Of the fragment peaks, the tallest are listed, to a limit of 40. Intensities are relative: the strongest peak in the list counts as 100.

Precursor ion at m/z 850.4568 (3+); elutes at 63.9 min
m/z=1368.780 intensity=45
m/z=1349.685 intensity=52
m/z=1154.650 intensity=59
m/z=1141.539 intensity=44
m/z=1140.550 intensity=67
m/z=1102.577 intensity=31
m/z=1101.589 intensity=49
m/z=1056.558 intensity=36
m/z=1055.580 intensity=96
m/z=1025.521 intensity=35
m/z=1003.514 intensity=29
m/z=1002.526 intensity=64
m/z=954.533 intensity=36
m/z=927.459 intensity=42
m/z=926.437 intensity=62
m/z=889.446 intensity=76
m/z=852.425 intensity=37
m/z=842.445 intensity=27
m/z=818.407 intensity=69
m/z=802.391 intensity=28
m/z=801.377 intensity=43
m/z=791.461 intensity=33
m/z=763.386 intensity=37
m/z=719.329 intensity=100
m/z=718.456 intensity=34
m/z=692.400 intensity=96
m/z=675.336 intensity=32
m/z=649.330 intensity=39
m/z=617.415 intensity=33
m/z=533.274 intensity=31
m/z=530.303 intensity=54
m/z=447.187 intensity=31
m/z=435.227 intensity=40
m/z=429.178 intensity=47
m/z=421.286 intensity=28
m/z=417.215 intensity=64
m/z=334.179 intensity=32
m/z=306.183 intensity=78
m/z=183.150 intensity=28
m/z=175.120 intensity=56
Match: LPPLPVTP(+15.99)GM(+15.99)EGAGVVIAVGEGVSDR
ID confidence: 35%
Other contenders: another sequence or form [65%]
Observed mass: 2548.349 Da
Annotation: {"175.120": "y(1)", "533.274": "y(5)", "719.329": "y(7)", "818.407": "y(8)", "889.446": "y(9)", "1002.526": "y(10)", "1101.589": "y(11)", "421.286": "b(4)", "617.415": "b(6)", "718.456": "b(7)", "1349.685": "b(14)", "801.377": "y(8)-NH3", "183.150": "a(2)"}

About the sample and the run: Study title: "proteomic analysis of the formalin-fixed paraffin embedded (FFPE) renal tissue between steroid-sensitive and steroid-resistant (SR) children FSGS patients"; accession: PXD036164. The sample comes from Homo sapiens. The sample: material: kidney biopsy, formalin-fixed paraffin-embedded; clinical group: focal segmental glomerulosclerosis (children). The protease here was trypsin. MS instrument: Q Exactive HF | fragmentation: HCD.